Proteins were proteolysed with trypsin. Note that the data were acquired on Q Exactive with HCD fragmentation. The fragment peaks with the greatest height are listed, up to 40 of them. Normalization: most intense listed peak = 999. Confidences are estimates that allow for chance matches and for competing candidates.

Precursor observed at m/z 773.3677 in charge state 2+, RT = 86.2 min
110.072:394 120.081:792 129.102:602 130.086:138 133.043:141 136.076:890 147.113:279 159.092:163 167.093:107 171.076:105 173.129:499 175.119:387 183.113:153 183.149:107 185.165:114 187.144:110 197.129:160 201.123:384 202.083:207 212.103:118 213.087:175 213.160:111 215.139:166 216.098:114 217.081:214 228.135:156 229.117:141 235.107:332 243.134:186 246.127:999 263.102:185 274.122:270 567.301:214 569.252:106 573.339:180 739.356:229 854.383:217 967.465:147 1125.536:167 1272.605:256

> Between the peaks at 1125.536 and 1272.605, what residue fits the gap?
The two peaks differ by 147.069; this matches phenylalanine (F), residue mass 147.068.

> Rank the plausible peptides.
  C(cam)IFSAIDAVYC(cam)AR	99%

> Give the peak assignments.
120.081 imm. F, 133.043 a1, 136.076 imm. Y, 175.119 y1, 201.123 int ID-CO, 229.117 int ID, 235.107 int FS, 246.127 a2, 274.122 b2, 569.252 y4, 739.356 y6, 854.383 y7, 967.465 y8, 1125.536 y10, 1272.605 y11

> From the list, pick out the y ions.
y1, y4, y6, y7, y8, y10 and y11.

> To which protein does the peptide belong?
THO complex subunit 2 (THOC2, Q8NI27), residues 986 to 998.

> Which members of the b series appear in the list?
b2.

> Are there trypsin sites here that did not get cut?
Zero missed sites.